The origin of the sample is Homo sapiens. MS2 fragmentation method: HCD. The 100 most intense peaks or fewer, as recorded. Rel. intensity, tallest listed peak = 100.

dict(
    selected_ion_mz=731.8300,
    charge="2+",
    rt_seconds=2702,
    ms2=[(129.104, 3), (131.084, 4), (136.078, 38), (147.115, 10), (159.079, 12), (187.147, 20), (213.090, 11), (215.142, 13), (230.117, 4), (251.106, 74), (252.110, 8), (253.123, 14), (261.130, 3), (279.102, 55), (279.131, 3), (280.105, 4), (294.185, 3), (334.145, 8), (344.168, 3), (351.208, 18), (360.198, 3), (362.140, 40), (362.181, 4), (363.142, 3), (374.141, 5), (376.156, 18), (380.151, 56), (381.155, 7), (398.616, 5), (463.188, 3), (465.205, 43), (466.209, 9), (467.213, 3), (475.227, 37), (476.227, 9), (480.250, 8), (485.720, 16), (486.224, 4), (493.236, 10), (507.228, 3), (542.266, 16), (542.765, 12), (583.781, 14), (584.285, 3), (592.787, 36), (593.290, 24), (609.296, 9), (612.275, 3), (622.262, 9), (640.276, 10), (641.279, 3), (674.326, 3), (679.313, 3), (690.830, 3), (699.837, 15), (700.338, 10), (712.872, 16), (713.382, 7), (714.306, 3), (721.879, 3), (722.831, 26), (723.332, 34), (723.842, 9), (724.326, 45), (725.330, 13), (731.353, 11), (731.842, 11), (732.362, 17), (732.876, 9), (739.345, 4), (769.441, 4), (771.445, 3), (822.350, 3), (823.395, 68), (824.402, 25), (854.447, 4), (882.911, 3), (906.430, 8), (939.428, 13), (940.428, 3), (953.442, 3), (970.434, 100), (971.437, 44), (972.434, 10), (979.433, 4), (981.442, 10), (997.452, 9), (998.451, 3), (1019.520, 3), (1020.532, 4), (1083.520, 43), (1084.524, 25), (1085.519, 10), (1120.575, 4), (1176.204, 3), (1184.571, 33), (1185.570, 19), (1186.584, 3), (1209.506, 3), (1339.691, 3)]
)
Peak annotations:
m/z 147.115: y1 +K
m/z 294.185: y2 +F
m/z 351.208: y3 +G
m/z 480.250: y4 +E
m/z 609.296: y5 +E
m/z 724.326: y6 +D
m/z 823.395: y7 +V
m/z 970.434: y8 +M(+15.99)
m/z 485.720: y8++
m/z 1083.520: y9 +L
m/z 542.266: y9++
m/z 1184.571: y10 +T
m/z 592.787: y10++
m/z 674.326: y11++ +Y
m/z 279.102: b2 +DY
m/z 380.151: b3 +T
m/z 493.236: b4 +L
m/z 640.276: b5 +M(+15.99)
m/z 739.345: b6 +V
m/z 129.104: y1-H2O
m/z 906.430: y8-CH4SO
m/z 1019.520: y9-CH4SO
m/z 1120.575: y10-CH4SO
m/z 583.781: y10-H2O++
m/z 362.140: b3-H2O
m/z 475.227: b4-H2O
m/z 622.262: b5-H2O
m/z 251.106: a2
m/z 612.275: a5
m/z 699.837: p-CH4SO++
m/z 722.831: p-H2O++
m/z 187.147: int. TL-CO
m/z 215.142: int. TL
m/z 261.130: int. LM(+15.99)
m/z 334.145: int. EGF
m/z 344.168: int. TLM(+15.99)-H2O
m/z 360.198: int. LM(+15.99)V
m/z 362.181: int. TLM(+15.99)
m/z 463.188: int. EEGF
m/z 136.078: immonium Y
m/z 252.110: a2 M+1
m/z 280.105: b2 M+1
m/z 363.142: b3-H2O M+1
m/z 381.155: b3 M+1
m/z 476.227: b4-H2O M+1
m/z 486.224: y8++ M+1
m/z 542.765: y9++ M+1
m/z 584.285: y10-H2O++ M+1
m/z 593.290: y10++ M+1
m/z 641.279: b5 M+1
m/z 700.338: p-CH4SO++ M+1
m/z 723.332: p-H2O++ M+1
m/z 725.330: y6 M+1
m/z 824.402: y7 M+1
m/z 971.437: y8 M+1
m/z 972.434: y8 M+2
m/z 1020.532: y9-CH4SO M+1
m/z 1084.524: y9 M+1
m/z 1085.519: y9 M+2
m/z 1185.570: y10 M+1
m/z 1186.584: y10 M+2
Leading candidate: DYTLM(+15.99)VDEEGFK
P(correct): 0.99
Mass error: +8.3 ppm
Bond coverage: 11 of 11
Protein match: Cytosolic arginine sensor for mTORC1 subunit 1 (CASTOR1, Q8WTX7)
Residues: 50-61
Taxon: Homo sapiens
Residues whose order the peaks leave open: none